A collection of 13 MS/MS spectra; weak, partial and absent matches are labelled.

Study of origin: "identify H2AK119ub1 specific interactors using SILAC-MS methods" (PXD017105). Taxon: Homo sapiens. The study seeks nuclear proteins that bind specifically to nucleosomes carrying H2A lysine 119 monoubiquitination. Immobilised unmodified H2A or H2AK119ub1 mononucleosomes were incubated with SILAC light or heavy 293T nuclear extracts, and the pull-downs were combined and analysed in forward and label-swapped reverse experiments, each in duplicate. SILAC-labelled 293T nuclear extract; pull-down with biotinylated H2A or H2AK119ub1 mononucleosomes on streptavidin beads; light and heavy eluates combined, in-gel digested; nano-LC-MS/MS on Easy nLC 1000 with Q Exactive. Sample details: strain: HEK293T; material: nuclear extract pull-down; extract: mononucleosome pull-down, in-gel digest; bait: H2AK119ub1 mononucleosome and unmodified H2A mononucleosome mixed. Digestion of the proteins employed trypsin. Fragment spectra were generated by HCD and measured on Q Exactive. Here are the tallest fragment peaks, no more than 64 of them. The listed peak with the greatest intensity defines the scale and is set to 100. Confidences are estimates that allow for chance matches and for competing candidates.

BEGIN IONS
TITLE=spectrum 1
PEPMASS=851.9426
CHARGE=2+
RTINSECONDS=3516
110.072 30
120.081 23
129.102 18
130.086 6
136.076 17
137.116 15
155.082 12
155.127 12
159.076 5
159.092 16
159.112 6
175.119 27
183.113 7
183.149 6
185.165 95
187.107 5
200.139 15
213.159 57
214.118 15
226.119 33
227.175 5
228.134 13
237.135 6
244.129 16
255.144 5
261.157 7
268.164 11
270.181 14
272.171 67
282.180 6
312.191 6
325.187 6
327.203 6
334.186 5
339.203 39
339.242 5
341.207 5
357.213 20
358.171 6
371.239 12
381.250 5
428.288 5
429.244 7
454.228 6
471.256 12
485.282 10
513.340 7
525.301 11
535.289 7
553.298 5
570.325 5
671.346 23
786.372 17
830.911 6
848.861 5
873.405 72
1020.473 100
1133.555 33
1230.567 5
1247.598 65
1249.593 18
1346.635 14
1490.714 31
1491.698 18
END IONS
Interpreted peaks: 175.119: y1 +R; 272.171: y2 +P; 371.239: y3 +V; 485.282: y4 +N; 671.346: y5 +E[Carbamidomethyl]; 786.372: y6 +D; 873.405: y7 +S; 1020.473: y8 +F; 1133.555: y9 +L; 1247.598: y10 +N; 1490.714: y13 +GSV; 213.159: b2 +LV; 270.181: b3 +G; 357.213: b4 +S; 570.325: b6 +VN; 255.144: y2-NH3; 1230.567: y10-NH3; 339.203: b4-H2O; 553.298: b6-NH3; 185.165: a2; 159.112: internal SV-CO; 187.107: internal SV; 200.139: internal NL-CO; 214.118: internal VN; 226.119: internal VGS-H2O; 228.134: internal NL; 244.129: internal VGS; 261.157: internal LF; 327.203: internal VNL; 358.171: internal GSVN; 120.081: imm F
Proposed peptides:
1. LVGSVNLFSDE[Carbamidomethyl]NVPR	0.75

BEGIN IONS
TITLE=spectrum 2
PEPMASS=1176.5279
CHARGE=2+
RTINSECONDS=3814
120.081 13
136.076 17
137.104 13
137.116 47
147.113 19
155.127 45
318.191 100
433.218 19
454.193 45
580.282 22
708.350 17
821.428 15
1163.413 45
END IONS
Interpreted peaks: 155.127: y1 +K[Label:13C(6)15N(2)]; 318.191: y2 +Y; 433.218: y3 +D; 580.282: y4 +F; 708.350: y5 +Q; 821.428: y6 +L; 454.193: b4; 1163.413: b10; 137.116: y1-H2O; 120.081: imm F; 136.076: imm Y
Proposed peptides:
1. GR[Label:13C(6)15N(4)]DDC[Carbamidomethyl]GTFEDTGPLLQFDYK[Label:13C(6)15N(2)]	0.90
Matched intensity: 92%; Bond coverage: 8 of 19

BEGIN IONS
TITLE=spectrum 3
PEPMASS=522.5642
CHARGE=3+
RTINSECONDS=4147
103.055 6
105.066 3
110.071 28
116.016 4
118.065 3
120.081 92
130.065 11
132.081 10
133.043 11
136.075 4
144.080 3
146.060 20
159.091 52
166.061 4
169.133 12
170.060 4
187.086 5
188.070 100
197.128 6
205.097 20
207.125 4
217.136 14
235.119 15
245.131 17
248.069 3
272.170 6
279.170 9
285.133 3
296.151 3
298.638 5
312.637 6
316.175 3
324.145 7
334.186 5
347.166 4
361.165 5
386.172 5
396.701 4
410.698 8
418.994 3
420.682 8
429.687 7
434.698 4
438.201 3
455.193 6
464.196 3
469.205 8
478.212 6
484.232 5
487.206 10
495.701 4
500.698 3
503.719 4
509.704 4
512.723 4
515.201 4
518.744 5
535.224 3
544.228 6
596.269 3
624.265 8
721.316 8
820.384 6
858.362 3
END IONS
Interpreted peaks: 205.097: y1 +W; 197.128: b2 +VP; 334.186: b3 +H; 820.384: b6 +WYH; 410.698: b6++; 484.232: b7++ +F; 187.086: y1-H2O; 316.175: b3-H2O; 518.744: b8-H2O++; 169.133: a2; 487.206: internal HWY; 624.265: internal HWYH; 721.316: internal PHWYH; 110.071: imm H; 120.081: imm F; 133.043: imm C(cam); 136.075: imm Y; 159.091: imm W
Proposed peptides:
1. VPHWYHFSC[Carbamidomethyl]FW	0.70

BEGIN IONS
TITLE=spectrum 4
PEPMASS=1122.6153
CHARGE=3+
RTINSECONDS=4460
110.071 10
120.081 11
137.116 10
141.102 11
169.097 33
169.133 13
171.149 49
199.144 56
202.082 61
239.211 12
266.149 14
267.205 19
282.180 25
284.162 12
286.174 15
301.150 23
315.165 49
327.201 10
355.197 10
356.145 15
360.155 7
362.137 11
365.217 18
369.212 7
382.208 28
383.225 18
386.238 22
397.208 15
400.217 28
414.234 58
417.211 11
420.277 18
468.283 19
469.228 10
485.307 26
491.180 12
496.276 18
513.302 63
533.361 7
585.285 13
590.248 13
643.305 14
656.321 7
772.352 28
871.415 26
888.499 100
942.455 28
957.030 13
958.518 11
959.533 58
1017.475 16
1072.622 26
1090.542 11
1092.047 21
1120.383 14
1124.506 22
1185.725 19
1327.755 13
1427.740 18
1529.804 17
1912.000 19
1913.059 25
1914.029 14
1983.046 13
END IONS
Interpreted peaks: 420.277: y3 +K[Label:13C(6)15N(2)]EK[Label:13C(6)15N(2)]; 533.361: y4 +I; 888.499: y7 +PEE; 959.533: y8 +A; 1072.622: y9 +L; 199.144: b2 +VV; 286.174: b3 +S; 400.217: b4 +N; 513.302: b5 +L; 137.116: y1-H2O; 382.208: b4-H2O; 496.276: b5-NH3; 171.149: a2; 485.307: a5; 266.149: internal PVS-H2O; 282.180: internal LPA; 284.162: internal PVS; 301.150: internal VSN; 315.165: internal SNL; 355.197: internal APVS; 356.145: internal PEE; 362.137: internal TME; 383.225: internal PAIT; 397.208: internal EVAP; 414.234: internal VSNL; 469.228: internal PEEI; 491.180: internal TMEE; 585.285: internal PVSVSD
Proposed peptides:
1. VVSNLPAITMEEVAPVSVSDAALLAPEEIK[Label:13C(6)15N(2)]EK[Label:13C(6)15N(2)]	0.90
Matched intensity: 56%; Bond coverage: 9 of 31

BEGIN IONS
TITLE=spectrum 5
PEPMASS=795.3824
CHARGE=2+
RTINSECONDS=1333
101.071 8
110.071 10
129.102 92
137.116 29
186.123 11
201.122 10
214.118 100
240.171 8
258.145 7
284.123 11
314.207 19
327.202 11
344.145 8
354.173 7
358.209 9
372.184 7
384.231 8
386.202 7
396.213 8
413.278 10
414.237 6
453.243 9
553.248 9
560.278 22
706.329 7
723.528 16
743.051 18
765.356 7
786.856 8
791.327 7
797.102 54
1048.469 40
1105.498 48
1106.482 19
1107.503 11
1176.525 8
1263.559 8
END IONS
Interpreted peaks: 765.356: y7; 1048.469: y10 +PAD; 1176.525: y12 +GA; 1263.559: y13 +S; 214.118: b2 +[Carbamidomethyl]-VG; 327.202: b3 +L; 414.237: b4 +S; 258.145: y2-NH3; 453.243: b5-H2O; 129.102: a1; 186.123: a2; 201.122: internal LS; 284.123: internal PAD; 101.071: imm Q
Proposed peptides:
1. [Carbamidomethyl]-VGLSGAPADAC[Carbamidomethyl]STAQK	0.35

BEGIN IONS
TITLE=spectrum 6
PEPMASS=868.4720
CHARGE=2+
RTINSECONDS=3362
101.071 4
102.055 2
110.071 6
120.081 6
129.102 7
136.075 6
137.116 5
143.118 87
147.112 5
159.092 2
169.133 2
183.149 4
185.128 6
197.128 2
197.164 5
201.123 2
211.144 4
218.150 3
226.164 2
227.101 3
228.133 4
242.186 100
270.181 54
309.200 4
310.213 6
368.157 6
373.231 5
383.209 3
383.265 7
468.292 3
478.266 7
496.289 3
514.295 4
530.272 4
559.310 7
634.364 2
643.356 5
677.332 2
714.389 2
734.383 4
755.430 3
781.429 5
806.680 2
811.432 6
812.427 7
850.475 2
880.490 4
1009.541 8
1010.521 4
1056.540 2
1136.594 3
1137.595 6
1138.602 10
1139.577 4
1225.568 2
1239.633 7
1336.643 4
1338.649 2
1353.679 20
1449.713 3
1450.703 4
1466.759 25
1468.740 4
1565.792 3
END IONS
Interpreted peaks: 147.112: y1 +K; 218.150: y2 +A; 478.266: y4 +PY; 634.364: y5 +R; 781.429: y6 +F; 880.490: y7 +V; 1009.541: y8 +E; 1138.602: y9 +E; 1239.633: y10 +T; 1353.679: y11 +N; 677.332: y11++; 1466.759: y12 +I; 270.181: b2 +[Carbamidomethyl]-LV; 383.265: b3 +I; 129.102: y1-H2O; 201.123: y2-NH3; 1336.643: y11-NH3; 1449.713: y12-NH3; 143.118: a1; 242.186: a2; 228.133: internal IN; 102.055: imm E; 120.081: imm F; 136.075: imm Y
Proposed peptides:
1. [Carbamidomethyl]-LVINTEEVFRPYAK	0.65

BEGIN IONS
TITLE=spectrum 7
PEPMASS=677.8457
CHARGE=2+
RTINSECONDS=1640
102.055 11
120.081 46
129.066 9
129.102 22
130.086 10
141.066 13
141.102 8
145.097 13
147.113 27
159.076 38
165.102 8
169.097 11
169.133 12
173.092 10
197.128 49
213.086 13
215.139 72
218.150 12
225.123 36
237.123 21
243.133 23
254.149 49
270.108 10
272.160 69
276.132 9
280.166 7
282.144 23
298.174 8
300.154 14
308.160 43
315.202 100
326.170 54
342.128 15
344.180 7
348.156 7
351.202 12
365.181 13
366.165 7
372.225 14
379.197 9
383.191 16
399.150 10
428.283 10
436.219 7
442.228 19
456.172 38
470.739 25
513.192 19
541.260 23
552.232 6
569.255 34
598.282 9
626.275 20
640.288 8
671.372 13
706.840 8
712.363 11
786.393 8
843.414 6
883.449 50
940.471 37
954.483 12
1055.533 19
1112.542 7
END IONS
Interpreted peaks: 147.113: y1 +K; 218.150: y2 +A; 315.202: y3 +P; 428.283: y4 +I; 671.372: y6 +EN; 786.393: y7 +D; 883.449: y8 +P; 442.228: y8++; 954.483: y9 +A; 1055.533: y10 +T; 300.154: b2 +E[Carbamidomethyl]L; 129.102: y1-H2O; 130.086: y1-NH3; 298.174: y3-NH3; 282.144: b2-H2O; 383.191: b3-H2O; 159.076: a1; 272.160: a2; 342.128: internal PDE; 456.172: internal PDEN; 569.255: internal PDENI; 102.055: imm E
Proposed peptides:
1. E[Carbamidomethyl]LTAPDENIPAK	0.50
2. ELTAPD[Carbamidomethyl]ENIPAK	0.20
3. [Carbamidomethyl]-ELTAPDENIPAK	0.05
The fragments leave the site open.

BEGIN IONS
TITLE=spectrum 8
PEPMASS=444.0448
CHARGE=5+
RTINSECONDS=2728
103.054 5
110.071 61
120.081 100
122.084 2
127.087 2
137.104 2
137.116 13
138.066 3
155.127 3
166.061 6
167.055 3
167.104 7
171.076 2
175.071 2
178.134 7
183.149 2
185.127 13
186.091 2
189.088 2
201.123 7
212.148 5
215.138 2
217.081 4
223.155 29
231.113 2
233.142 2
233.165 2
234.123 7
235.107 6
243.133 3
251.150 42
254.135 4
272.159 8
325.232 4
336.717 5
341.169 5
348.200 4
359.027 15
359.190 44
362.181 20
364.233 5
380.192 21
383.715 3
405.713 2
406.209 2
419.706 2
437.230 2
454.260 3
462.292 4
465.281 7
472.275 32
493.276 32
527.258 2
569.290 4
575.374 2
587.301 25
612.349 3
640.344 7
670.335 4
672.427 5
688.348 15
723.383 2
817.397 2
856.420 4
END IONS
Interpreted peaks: 155.127: y1 +K[Label:13C(6)15N(2)]; 212.148: y2 +G; 325.232: y3 +L; 462.292: y4 +H; 575.374: y5 +L; 672.427: y6 +P; 336.717: y6++; 251.150: b2 +LH; 364.233: b3 +I; 137.116: y1-H2O; 233.142: b2-H2O; 223.155: a2; 235.107: internal FS; 348.200: internal PLH; 110.071: imm H; 120.081: imm F
Proposed peptides:
1. LHIFSGAHGPEK[Label:13C(6)15N(2)]DFPLHLGK[Label:13C(6)15N(2)]	0.90
Matched intensity: 45%; Bond coverage: 8 of 19

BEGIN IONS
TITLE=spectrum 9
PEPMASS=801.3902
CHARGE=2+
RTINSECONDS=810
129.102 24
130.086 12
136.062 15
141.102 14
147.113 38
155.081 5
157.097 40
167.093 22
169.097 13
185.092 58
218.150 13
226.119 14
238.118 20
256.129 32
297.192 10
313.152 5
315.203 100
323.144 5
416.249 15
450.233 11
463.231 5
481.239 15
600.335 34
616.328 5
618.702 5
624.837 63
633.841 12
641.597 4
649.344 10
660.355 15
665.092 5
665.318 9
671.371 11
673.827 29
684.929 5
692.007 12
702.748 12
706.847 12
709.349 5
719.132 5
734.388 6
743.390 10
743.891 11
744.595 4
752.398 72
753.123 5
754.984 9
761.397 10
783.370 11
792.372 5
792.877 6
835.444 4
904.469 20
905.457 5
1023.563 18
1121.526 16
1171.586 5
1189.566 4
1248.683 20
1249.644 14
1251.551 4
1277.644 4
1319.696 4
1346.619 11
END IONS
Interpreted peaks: 147.113: y1 +K; 218.150: y2 +A; 315.203: y3 +P; 416.249: y4 +T; 600.335: y6 +PS; 1121.526: y10; 673.827: y13++ +PGA; 709.349: y14++ +A; 185.092: b2 +SP; 256.129: b3 +A; 481.239: b6 +PGA; 835.444: b9 +PTR; 129.102: y1-H2O; 130.086: y1-NH3; 297.192: y3-H2O; 1023.563: y10-H3PO4; 624.837: y13-H3PO4++; 665.318: y13-NH3++; 1319.696: y14-H3PO4; 660.355: y14-H3PO4++; 238.118: b3-H2O; 463.231: b6-H2O; 904.469: b10-H3PO4; 157.097: a2; 752.398: prec-H3PO4++; 792.877: prec-NH3++; 141.102: internal PA-CO; 155.081: internal PG; 169.097: internal PA; 226.119: internal APG
Proposed peptides:
1. SPAPGAPTRS[Phospho]PSTPAK	0.95
Matched intensity: 71%; Bond coverage: 9 of 15

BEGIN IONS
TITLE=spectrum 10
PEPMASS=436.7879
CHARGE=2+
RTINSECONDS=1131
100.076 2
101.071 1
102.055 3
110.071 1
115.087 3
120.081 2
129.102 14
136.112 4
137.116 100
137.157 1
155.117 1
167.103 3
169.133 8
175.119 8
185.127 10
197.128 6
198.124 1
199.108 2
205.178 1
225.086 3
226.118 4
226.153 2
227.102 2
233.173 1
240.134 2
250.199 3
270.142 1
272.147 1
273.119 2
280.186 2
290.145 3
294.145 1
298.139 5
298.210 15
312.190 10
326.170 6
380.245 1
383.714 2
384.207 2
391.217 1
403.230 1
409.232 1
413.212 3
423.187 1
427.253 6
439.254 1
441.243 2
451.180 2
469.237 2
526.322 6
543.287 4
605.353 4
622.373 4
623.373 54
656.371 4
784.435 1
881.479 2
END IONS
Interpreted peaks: 185.127: y1 +R[Label:13C(6)15N(4)]; 298.210: y2 +L; 427.253: y3 +E; 526.322: y4 +V; 623.373: y5 +P; 312.190: y5++; 380.245: y6++ +K[Label:13C(6)15N(2)]; 250.199: b2 +LK[Label:13C(6)15N(2)]; 233.173: b2-NH3; 326.170: internal PVE; 439.254: internal PVEL; 102.055: imm E
Proposed peptides:
1. LK[Label:13C(6)15N(2)]PVELR[Label:13C(6)15N(4)]	0.99
Matched intensity: 34%; Bond coverage: 6 of 6

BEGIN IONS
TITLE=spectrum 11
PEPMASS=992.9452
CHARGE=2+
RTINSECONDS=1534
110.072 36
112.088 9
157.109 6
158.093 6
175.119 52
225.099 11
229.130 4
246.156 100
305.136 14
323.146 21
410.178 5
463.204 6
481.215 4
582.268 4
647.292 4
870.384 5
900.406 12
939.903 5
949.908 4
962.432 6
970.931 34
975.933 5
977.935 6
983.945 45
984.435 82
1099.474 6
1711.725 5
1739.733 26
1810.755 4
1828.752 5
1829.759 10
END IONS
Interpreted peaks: 175.119: y1 +R; 246.156: y2 +A; 900.406: y17++; 323.146: b3 +NAH; 410.178: b4 +S; 481.215: b5 +A; 582.268: b6 +T; 1739.733: b17; 1810.755: b18 +A; 157.109: y1-H2O; 229.130: y2-NH3; 1099.474: y11-NH3; 305.136: b3-H2O; 463.204: b5-H2O; 158.093: a2; 983.945: prec-H2O++; 984.435: prec-NH3++; 225.099: internal HS; 110.072: imm H; 112.088: imm R-NH3
Proposed peptides:
1. NAHSATTWSGQYVGGAEAR plus a sodium ion in place of a proton (+21.982 Da), site not determined	0.40

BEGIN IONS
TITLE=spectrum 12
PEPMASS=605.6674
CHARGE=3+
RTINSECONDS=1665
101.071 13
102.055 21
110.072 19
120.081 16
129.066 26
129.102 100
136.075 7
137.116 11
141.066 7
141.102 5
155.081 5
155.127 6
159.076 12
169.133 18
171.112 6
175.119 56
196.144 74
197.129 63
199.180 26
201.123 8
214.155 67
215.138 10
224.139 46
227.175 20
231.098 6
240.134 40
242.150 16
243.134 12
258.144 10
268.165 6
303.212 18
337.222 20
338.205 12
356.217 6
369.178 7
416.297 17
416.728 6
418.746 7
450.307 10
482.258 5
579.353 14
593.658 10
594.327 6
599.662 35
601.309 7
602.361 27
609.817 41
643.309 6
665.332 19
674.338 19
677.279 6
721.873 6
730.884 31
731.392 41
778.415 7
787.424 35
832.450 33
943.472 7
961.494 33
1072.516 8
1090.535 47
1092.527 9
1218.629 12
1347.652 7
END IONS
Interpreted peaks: 175.119: y1 +R; 303.212: y2 +K; 416.297: y3 +L; 602.361: y4 +E[Carbamidomethyl]; 832.450: y6 +TE; 416.728: y6++; 961.494: y7 +E; 1090.535: y8 +E; 1218.629: y9 +K; 609.817: y9++; 674.338: y10++ +E; 730.884: y11++ +L; 787.424: y12++ +I; 242.150: b2 +QI; 943.472: y7-H2O; 1072.516: y8-H2O; 601.309: y9-NH3++; 665.332: y10-H2O++; 721.873: y11-H2O++; 778.415: y12-H2O++; 224.139: b2-H2O; 337.222: b3-H2O; 338.205: b3-NH3; 450.307: b4-H2O; 579.353: b5-H2O; 418.746: b7-H2O++; 101.071: a1; 214.155: a2; 599.662: prec-H2O+++; 199.180: internal II-CO; 215.138: internal LE-CO; 227.175: internal II; 231.098: internal ET; 240.134: internal EK-H2O; 243.134: internal LE; 258.144: internal EK; 356.217: internal ILE; 102.055: imm E
Proposed peptides:
1. QIILEKEETEE[Carbamidomethyl]LKR	0.90
Matched intensity: 63%; Bond coverage: 11 of 13

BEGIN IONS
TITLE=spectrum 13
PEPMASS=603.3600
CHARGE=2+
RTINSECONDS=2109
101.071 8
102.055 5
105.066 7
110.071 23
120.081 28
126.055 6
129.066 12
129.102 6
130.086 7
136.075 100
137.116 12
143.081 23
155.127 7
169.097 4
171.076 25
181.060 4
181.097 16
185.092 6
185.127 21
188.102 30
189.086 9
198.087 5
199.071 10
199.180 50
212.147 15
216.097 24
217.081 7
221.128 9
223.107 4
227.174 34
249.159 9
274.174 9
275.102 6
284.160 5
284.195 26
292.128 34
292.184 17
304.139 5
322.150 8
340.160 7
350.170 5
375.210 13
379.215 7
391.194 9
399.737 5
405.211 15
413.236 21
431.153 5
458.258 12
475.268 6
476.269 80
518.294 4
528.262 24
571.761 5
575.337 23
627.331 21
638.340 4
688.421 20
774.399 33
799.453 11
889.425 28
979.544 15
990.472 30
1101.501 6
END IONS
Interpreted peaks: 155.127: y1 +K[Label:13C(6)15N(2)]; 292.184: y2 +H; 379.215: y3 +S; 476.269: y4 +P; 575.337: y5 +V; 688.421: y6 +I; 979.544: y8 +YQ; 227.174: b2 +IL; 518.294: b4 +YQ; 137.116: y1-H2O; 274.174: y2-H2O; 458.258: y4-H2O; 799.453: y7-NH3; 399.737: y7-H2O++; 199.180: a2; 284.160: internal VPS; 304.139: internal PSH-H2O; 322.150: internal PSH; 405.211: internal LYQ; 101.071: imm Q; 110.071: imm H; 136.075: imm Y
Proposed peptides:
1. ILYQIVPSHK[Label:13C(6)15N(2)]	0.99
Matched intensity: 45%; Bond coverage: 7 of 9